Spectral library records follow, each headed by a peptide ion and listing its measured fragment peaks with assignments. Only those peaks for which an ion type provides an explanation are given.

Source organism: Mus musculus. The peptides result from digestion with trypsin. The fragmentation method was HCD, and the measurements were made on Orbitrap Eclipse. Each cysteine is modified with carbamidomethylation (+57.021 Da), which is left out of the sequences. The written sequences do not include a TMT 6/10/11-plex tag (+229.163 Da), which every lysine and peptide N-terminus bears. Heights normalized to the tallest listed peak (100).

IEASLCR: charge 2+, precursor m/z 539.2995
112.09 7 Imm-R-NH3
133.04 25 Imm-C(cam)
158.09 17 y1-NH3
175.12 54 y1
183.08 2 int EA-H2O
201.09 3 int EA
230.17 94 intact tag
270.11 8 int EAS-H2O
274.12 5 int LC
288.12 7 int EAS
315.26 27 a1
318.12 47 y2-NH3
335.15 9 y2
343.25 27 b1
361.15 3 int SLC
401.20 3 int EASL
431.21 9 y3-NH3
444.30 8 a2
448.23 5 y3
472.30 42 b2
515.34 9 a3
518.24 4 y4-NH3
530.29 4 precursor-H2O²⁺
535.27 7 y4
543.33 45 b3
588.29 2 y5-H2O
589.28 4 y5-NH3
602.37 20 a4
606.30 41 y5
612.36 25 b4-H2O
630.37 100 b4
715.45 16 a5
717.33 6 y6-H2O
718.32 3 y6-NH3
725.44 11 b5-H2O
735.35 35 y6
743.45 22 b5
Estimated confidence: confident

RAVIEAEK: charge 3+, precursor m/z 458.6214
193.64 16 b1²⁺
229.16 12 b2²⁺
230.17 100 intact tag
278.69 7 b3²⁺
335.23 4 b4²⁺
376.28 53 y1
386.27 5 b1
399.76 20 b5²⁺
435.27 5 b6²⁺
440.28 41 b2-NH3
487.31 10 y2-H2O
499.80 5 b7²⁺
505.32 31 y2
528.38 9 a3
539.35 50 b3-NH3
556.38 9 b3
559.33 4 y3-NH3
576.36 38 y3
641.47 6 a4
652.43 15 b4-NH3
669.46 5 b4
687.39 7 y4-H2O
687.43 4 precursor²⁺
705.40 14 y4
770.51 8 a5
781.48 10 b5-NH3
798.50 13 b5
818.48 4 y5
841.55 3 a6
852.51 3 b6-NH3
869.54 3 b6
970.59 10 a7
998.58 4 b7
Estimated confidence: confident

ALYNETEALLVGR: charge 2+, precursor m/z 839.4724
136.08 12 Imm-Y
158.09 8 y1-NH3
175.12 31 y1
185.13 3 int AL
201.09 3 int EA
213.09 5 int ET-H2O
215.11 9 y2-NH3
227.18 3 int LL
230.17 100 intact tag
231.10 6 int ET
232.14 12 y2
244.09 5 int NE
273.21 59 a1
278.11 5 int YN
298.21 5 int ALL
301.21 70 b1
302.13 7 int TEA
314.18 6 y3-NH3
331.21 8 y3
386.30 17 a2
414.29 48 b2
415.22 3 int TEAL
444.29 9 y4
549.36 8 a3
557.38 6 y5
577.35 22 b3
628.41 28 y6
663.40 3 a4
691.40 23 b4
757.46 7 y7
792.44 7 a5
820.44 25 b5
830.96 3 precursor-NH3²⁺
858.50 18 y8
893.49 3 a6
903.48 9 b6-H2O
921.49 12 b6
969.53 3 y9-H2O
987.54 9 y9
1022.54 5 a7
1032.52 4 b7-H2O
1050.53 29 b7
1084.56 6 y10-NH3
1093.57 4 a8
1101.59 21 y10
1121.57 44 b8
1234.65 18 b9
1264.65 32 y11
1347.73 4 b10
1377.73 27 y12
Estimated confidence: confident

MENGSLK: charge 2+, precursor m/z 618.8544
230.17 100 intact tag
333.22 11 a1
361.21 13 b1
376.28 29 y1
462.26 7 a2
489.36 8 y2
490.25 12 b2
576.30 4 a3
576.39 5 y3
604.29 8 b3
609.85 2 precursor-H2O²⁺
633.32 1 a4
633.41 7 y4
661.32 7 b4
720.35 7 a5
730.34 2 b5-H2O
730.43 2 y5-NH3
747.45 6 y5
748.35 11 b5
833.44 4 a6
843.42 1 b6-H2O
858.48 1 y6-H2O
861.43 4 b6
876.50 4 y6
Estimated confidence: confident